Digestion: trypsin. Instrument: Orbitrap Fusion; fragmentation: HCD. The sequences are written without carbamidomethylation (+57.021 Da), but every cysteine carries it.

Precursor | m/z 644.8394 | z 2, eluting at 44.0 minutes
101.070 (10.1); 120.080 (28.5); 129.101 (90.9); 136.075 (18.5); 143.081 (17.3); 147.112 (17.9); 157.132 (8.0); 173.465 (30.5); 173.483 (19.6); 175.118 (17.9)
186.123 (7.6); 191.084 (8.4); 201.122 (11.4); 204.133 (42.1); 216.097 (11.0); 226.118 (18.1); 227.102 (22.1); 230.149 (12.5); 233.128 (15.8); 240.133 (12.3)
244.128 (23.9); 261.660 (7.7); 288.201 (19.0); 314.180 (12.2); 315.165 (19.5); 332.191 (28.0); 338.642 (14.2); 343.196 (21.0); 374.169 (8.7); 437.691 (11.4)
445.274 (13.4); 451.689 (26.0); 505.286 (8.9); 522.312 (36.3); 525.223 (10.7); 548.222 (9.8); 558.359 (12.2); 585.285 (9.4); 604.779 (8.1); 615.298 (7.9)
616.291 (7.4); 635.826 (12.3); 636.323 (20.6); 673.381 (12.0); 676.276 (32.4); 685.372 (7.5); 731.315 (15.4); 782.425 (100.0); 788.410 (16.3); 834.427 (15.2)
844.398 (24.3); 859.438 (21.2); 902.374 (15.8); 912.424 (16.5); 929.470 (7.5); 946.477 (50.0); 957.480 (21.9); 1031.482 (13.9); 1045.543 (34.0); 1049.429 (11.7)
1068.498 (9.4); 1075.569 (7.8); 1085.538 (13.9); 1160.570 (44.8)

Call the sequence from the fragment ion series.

Converting the precursor at m/z 644.8394 (2+) to neutral mass gives 1287.664 Da.

Start at 19.018 (water plus a proton) and follow the y series from the C-terminus:
y1 147.112: +128.094 = K
y2 204.133: +57.021 = G
y3 332.191: +128.058 = Q
y4 445.274: +113.083 = L/I
y5 558.359: +113.085 = L/I
y6 673.381: +115.022 = D
y7 788.410: +115.029 = D
y8 859.438: +71.028 = A
y9 946.477: +87.039 = S
y10 1045.543: +99.066 = V
y11 1160.570: +115.027 = D
Delta mass, final y ion to intact peptide (MH+): 128.10 = K

b ladder, starting at 1.007 for a proton, read from the N-terminus:
b2 244.128: +243.121 = maybe D + K, or G + W, or R + S; order not shown
b3 343.196: +99.068 = V
b? 616.291: +273.095 = maybe C(+57.02) + L/I, or S + W; order not shown
b? 731.315: +115.024 = D
b? 844.398: +113.083 = L/I
b? 957.480: +113.082 = L/I
b? 1085.538: +128.058 = Q
(MH+ - H2O) less the final b ion: 185.12 = maybe G + K; order not shown

The spectrum matches KDVSADDLLQGK, whose calculated mass is 1287.667 Da. Caveat: nothing in these steps tells L from I.

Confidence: very strong
Peak annotations: 147.112 = y1, 204.133 = y2, 332.191 = y3, 445.274 = y4, 558.359 = y5, 673.381 = y6, 788.410 = y7, 859.438 = y8, 946.477 = y9, 1045.543 = y10, 1160.570 = y11, 244.128 = b2, 343.196 = b3, 616.291 = b6, 731.315 = b7, 844.398 = b8, 957.480 = b9, 1085.538 = b10, 129.101 = y1-H2O, 186.123 = y2-H2O, 314.180 = y3-H2O, 315.165 = y3-NH3, 226.118 = b2-H2O, 227.102 = b2-NH3, 635.826 = precursor-H2O 2+, 636.323 = precursor-NH3 2+, 101.070 = immonium Q